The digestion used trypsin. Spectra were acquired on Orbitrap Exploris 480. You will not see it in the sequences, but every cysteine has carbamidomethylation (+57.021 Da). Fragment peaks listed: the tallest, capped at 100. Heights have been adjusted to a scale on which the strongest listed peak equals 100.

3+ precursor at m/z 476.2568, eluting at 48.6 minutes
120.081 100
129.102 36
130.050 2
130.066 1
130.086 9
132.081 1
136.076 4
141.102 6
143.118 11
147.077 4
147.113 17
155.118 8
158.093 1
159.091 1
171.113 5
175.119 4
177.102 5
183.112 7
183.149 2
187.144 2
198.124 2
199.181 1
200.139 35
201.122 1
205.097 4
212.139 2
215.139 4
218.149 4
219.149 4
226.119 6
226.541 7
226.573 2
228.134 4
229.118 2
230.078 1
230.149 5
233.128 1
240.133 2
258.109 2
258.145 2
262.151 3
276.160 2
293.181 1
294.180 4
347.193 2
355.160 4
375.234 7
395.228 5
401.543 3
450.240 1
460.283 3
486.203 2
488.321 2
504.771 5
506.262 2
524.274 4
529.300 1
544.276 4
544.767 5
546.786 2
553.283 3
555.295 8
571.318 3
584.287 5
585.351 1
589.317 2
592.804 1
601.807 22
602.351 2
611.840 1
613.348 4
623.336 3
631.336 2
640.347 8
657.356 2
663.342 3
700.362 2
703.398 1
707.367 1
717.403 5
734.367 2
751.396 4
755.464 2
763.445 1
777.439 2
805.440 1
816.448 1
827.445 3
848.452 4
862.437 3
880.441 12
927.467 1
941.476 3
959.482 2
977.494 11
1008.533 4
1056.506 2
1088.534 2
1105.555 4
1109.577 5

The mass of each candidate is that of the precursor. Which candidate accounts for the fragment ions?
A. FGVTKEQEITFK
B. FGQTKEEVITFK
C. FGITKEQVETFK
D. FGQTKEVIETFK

C

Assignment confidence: almost certain
Peaks accounted for: 120.08 is imm F, 129.10 is y1-H2O+, 130.09 is y1-NH3+, 147.11 is y1+, 177.10 is a2+, 205.10 is b2+, 294.18 is y2+, 395.23 is y3+, 504.77 is y8++, 506.26 is y4-H2O+, 524.27 is y4+, 546.79 is y9-NH3++, 555.30 is y9++, 611.84 is y10++, 623.34 is y5+, 631.34 is y11-H2O++, 640.35 is y11++, 734.37 is y6-NH3+, 751.40 is y6+, 862.44 is y7-H2O+, 880.44 is y7+, 1008.53 is y8+, 1109.58 is y9+
Likely co-fragmented peptide: NIPQEMKELAEK [z=3] - 228.13 is b2+, 347.19 is y3+, 589.32 is y5+, 848.45 is y7+, 977.49 is y8+, 1105.56 is y9+